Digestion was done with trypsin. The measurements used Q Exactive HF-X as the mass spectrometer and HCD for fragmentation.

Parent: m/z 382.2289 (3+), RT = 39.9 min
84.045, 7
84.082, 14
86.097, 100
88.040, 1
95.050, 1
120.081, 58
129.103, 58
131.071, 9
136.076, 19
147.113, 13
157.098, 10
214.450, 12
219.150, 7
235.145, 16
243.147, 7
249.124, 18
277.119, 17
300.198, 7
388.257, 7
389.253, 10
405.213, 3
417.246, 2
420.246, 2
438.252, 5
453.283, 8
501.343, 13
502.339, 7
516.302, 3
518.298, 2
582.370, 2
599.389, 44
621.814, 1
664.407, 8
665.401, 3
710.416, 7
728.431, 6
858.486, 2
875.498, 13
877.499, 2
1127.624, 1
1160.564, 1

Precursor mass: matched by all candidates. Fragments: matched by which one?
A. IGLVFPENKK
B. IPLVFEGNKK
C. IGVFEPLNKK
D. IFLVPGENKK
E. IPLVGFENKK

IGVFEPLNKK, candidate C.

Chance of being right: 99%
Explained peaks: imm E-H2O = 84.045 | imm K-NH3 = 84.082 | imm L/I = 86.097 | imm F = 120.081 | y1-H2O = 129.103 | y1 = 147.113 | int(GV) = 157.098 | int(NK) = 243.147 | int(FE-CO) = 249.124 | int(FE) = 277.119 | y5(2+) = 300.198 | y3 = 389.253 | b4 = 417.246 | y7(2+) = 438.252 | int(PLNK) = 453.283 | y4 = 502.339 | y9(2+) = 516.302 | y5-NH3 = 582.370 | y5 = 599.389 | y6-H2O = 710.416 | y6 = 728.431 | y7-NH3 = 858.486 | y7 = 875.498